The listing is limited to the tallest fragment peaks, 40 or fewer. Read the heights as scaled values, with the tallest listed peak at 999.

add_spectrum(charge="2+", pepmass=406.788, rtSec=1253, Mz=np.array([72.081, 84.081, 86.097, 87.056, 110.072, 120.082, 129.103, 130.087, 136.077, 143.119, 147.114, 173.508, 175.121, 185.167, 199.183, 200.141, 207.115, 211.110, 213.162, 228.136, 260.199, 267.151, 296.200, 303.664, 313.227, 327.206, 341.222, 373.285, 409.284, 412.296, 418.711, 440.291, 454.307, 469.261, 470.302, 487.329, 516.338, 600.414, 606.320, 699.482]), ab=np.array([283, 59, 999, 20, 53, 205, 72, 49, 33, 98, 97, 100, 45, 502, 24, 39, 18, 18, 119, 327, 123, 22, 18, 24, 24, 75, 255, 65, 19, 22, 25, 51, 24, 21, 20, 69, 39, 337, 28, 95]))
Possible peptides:
- LVLNLLK (99%)
Mods: none
Intensity explained: 82%
Protein: tRNA (guanine(26)-N(2))-dimethyltransferase, mitochondrial (TRM1, P15565)
Protein positions: 276-282
Precursor neutral mass: 811.561 Da
Assigned peaks:
m/z 86.097: imm L/I
m/z 185.167: a2
m/z 600.414: y5
m/z 228.136: internal-LN
m/z 72.081: imm V
m/z 341.222: internal-LNL
m/z 260.199: y2
m/z 213.162: b2
m/z 147.114: y1
m/z 699.482: y6
m/z 327.206: internal-VLN
m/z 129.103: y1-H2O
m/z 487.329: y4
m/z 373.285: y3
m/z 84.081: imm K-NH3
m/z 440.291: b4
m/z 130.087: y1-NH3
m/z 200.141: internal-LN-CO
m/z 454.307: internal-LNLL
m/z 412.296: a4
m/z 87.056: imm N
m/z 470.302: y4-NH3

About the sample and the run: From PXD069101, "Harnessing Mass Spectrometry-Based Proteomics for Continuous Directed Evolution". The sample material stems from Saccharomyces cerevisiae. Experimental condition: method: nano C18 LC, Orbitrap Fusion DDA, label-free. Cleaved with trypsin. Acquired with HCD fragmentation.